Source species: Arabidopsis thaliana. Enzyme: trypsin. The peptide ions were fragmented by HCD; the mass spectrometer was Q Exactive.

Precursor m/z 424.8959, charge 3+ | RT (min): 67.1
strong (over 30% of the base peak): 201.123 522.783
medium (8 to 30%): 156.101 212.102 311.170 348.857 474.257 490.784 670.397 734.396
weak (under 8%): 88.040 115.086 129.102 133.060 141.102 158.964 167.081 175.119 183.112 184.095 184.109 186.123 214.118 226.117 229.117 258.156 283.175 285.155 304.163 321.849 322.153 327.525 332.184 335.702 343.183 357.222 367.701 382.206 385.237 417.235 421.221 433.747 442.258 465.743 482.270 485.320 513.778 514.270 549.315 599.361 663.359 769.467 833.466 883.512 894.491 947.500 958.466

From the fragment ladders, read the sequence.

The neutral mass calculated from the precursor m/z 424.8959 and charge 3+ is 1271.666 Da.

The y series goes from the C-terminus, and its starting value is water plus a proton (19.018):
y1 175.119: +156.101 = R
y2 322.153: +147.034 = M(+15.99)
y3 421.221: +99.068 = V
y4 549.315: +128.094 = K
y5 663.359: +114.044 = N
y6 734.396: +71.037 = A
y7 833.466: +99.070 = V
y8 947.500: +114.034 = N
Step from the last y ion to MH+: 325.17 = a gap (residues unknown)

The steps fix [gap 325.17]NVANKVM[+15.9949]R, where a mass stands for residues that they leave open.

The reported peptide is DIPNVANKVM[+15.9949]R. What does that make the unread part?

DIP accounts for the 325.17 gap (calc. 325.164).
Total: 1271.666 Da calculated, 1271.666 Da from the precursor.

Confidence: 0.99
Peak annotations: 88.040 is a1, 175.119 is y1, 184.109 is internal PN-CO, 186.123 is internal NV-CO, 201.123 is a2, 212.102 is internal PN, 214.118 is internal NV, 229.117 is b2, 258.156 is y2-CH4SO, 285.155 is internal NVA, 311.170 is internal PNV, 322.153 is y2, 332.184 is y5++, 335.702 is y6-CH4SO++, 348.857 is y9+++, 357.222 is y3-CH4SO, 367.701 is y6++, 382.206 is internal PNVA, 385.237 is y7-CH4SO++, 417.235 is y7++, 421.221 is y3, 442.258 is y8-CH4SO++, 465.743 is y8-NH3++, 474.257 is y8++, 485.320 is y4-CH4SO, 490.784 is y9-CH4SO++, 514.270 is y9-NH3++, 522.783 is y9++, 549.315 is y4, 599.361 is y5-CH4SO, 663.359 is y5, 670.397 is y6-CH4SO, 734.396 is y6, 769.467 is y7-CH4SO, 833.466 is y7, 883.512 is y8-CH4SO, 947.500 is y8